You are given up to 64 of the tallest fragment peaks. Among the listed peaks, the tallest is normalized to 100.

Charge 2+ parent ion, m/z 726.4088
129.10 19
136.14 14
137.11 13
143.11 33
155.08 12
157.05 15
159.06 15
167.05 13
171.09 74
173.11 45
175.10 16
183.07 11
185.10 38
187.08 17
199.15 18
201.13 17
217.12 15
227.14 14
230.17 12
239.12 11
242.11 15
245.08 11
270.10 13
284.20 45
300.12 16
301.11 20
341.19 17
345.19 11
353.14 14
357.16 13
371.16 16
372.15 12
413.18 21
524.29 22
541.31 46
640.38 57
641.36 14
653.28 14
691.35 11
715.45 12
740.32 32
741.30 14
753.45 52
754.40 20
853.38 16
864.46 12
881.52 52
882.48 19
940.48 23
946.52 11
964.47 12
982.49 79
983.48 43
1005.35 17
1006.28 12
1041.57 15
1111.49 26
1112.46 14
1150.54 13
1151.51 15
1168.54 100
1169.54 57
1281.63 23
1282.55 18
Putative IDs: {"VALGETQLVQEVR[+10.0083]": "99%"}
Mods: a heavy SILAC label on R13
Chemical formula: C56[13C]6H108N14[15N]4O21
Matched intensity: 60%
Organism: Homo sapiens
Stretches of unproven order: V1-A2, E11-V12
Labelled peaks: 143.11: a2, 167.05: y1-H2O, 171.09: b2, 185.10: y1, 284.20: y2 or b3, 341.19: b4, 413.18: y3, 524.29: y4-NH3, 541.31: y4, 640.38: y5, 753.45: y6, 754.40: y6 iso1, 864.46: y7-NH3, 881.52: y7, 882.48: y7 iso1, 982.49: y8, 983.48: y8 iso1, 1111.49: y9, 1112.46: y9 iso1, 1150.54: b11-H2O or y10-H2O, 1151.51: b11-NH3 or y10-NH3, 1168.54: y10, 1169.54: y10 iso1, 1281.63: y11, 1282.55: y11 iso1

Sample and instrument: The sample under study is from Homo sapiens. Recorded on Orbitrap Fusion. Fragments were measured at unit resolution, so match them within 0.5 m/z.